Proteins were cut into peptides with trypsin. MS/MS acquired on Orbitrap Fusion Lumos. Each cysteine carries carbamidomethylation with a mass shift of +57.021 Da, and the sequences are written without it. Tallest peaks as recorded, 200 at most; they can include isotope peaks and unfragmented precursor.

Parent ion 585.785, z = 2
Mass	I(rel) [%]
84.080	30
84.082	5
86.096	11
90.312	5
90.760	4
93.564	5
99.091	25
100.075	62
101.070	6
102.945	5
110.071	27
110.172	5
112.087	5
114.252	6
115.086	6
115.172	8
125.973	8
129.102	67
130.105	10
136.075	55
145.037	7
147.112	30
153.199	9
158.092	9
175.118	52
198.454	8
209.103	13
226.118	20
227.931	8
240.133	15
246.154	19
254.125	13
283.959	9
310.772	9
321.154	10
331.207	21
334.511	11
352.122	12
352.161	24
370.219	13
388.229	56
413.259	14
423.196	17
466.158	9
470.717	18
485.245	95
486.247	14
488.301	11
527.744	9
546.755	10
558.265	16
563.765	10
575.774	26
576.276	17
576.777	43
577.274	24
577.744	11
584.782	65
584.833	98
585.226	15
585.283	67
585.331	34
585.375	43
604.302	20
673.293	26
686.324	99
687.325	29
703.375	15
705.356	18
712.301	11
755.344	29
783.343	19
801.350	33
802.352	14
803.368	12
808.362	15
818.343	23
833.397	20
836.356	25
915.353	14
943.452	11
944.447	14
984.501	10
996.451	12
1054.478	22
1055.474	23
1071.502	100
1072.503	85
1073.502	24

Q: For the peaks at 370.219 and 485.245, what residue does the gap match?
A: It works out to 115.026, which fits asparagine (N) with deamidation (residue mass 115.027).

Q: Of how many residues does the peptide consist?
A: Length: 10 residues.

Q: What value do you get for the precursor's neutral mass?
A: With 1.00728 as the proton mass, (m/z − 1.00728) × 2 = 1169.555 Da.

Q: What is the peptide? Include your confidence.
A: VNRN[+0.9840]SFGGYR
Estimated confidence: 0.99

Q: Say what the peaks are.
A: 112.09 is immonium R-NH3, 136.08 is immonium Y, 158.09 is y1-NH3, 175.12 is y1, 321.15 is y2-NH3, 370.22 is b3, 470.72 is y8-NH3++, 485.25 is b4, 486.25 is b4 isotope, 576.78 is prec-H2O++, 577.27 is prec-H2O++ isotope, 686.32 is y6, 687.33 is y6 isotope, 783.34 is y7-H2O, 801.35 is y7, 802.35 is y7 isotope, 996.45 is b9, 1071.50 is y9, 1072.50 is y9 isotope, 1073.50 is y9 2nd isotope